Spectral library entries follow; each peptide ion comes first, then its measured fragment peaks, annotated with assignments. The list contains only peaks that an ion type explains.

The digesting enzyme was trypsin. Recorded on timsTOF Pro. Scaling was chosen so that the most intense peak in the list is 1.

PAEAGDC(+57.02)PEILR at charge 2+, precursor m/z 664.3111
244.092[0.048] "int. AGD"
270.143[0.055] "a3"
298.139[0.288] "b3"
340.181[0.046] "int. PEI"
341.176[0.063] "a4"
369.176[0.188] "b4"
401.284[0.122] "y3"
451.714[0.047] "y7^2"
513.292[0.051] "y4-NH3"
541.220[0.311] "b6"
615.777[0.047] "y11^2"
627.377[0.848] "y5"
655.306[0.309] "parent-H2O^2"
701.249[0.162] "b7"
787.401[1.000] "y6"
902.427[0.201] "y7"
927.339[0.058] "b9"
959.451[0.749] "y8"
1030.492[0.631] "y9"
1141.501[0.085] "y10-H2O"
1159.527[0.418] "y10"
1230.563[0.450] "y11"
Assignment confidence: very high

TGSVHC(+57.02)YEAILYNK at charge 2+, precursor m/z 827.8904
261.152[0.141] "y2"
407.195[0.155] "y3-NH3"
424.215[0.274] "y3"
464.222[0.147] "b5-H2O"
482.224[0.176] "b5"
537.298[1.000] "y4"
642.252[0.138] "b6"
655.809[0.563] "y10^2"
787.304[0.141] "b7-H2O"
818.887[0.178] "parent-H2O^2"
819.385[0.261] "parent-NH3^2"
1005.396[0.306] "b9"
1006.405[0.344] "b9+i"
1013.516[0.171] "y8"
1118.476[0.231] "b10"
1173.536[0.289] "y9"
1231.559[0.229] "b11"
Assignment confidence: very high